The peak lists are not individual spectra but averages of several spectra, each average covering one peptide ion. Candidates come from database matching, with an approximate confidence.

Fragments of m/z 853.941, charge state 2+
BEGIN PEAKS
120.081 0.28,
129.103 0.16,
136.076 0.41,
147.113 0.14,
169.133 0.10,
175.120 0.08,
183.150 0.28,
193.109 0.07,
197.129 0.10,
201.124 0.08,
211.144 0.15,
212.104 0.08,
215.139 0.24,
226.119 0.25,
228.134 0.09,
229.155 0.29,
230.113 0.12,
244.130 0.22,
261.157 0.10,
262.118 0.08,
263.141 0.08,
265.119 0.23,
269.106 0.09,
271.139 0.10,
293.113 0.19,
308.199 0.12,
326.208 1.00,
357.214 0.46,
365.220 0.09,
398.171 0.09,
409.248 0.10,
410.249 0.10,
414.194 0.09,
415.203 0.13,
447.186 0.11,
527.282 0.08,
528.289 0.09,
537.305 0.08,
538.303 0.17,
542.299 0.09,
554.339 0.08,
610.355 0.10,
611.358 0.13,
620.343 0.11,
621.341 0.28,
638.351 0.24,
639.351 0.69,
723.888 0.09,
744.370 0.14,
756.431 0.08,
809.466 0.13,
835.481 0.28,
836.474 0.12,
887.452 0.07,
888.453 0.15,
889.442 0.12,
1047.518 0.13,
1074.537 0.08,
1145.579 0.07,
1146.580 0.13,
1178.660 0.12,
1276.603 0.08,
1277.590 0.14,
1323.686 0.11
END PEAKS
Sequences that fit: {"YPHMFAAASLMLLNK": "90%"}
Modified residues: none
Calculated monoisotopic mass: 1705.8684 Da
Explained intensity: 18%
Bonds covered: 3 of 14
Species: Escherichia coli
Residues the ladder does not order: Y1-M4, F5-L13
Identified fragments:
147.11  y1
261.16  y2
1178.66  y11
129.10  y1-18
244.13  y2-17
357.21  y3-17
120.08  immonium F
136.08  immonium Y

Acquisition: The sample was obtained from Escherichia coli. Precursors were fragmented using HCD.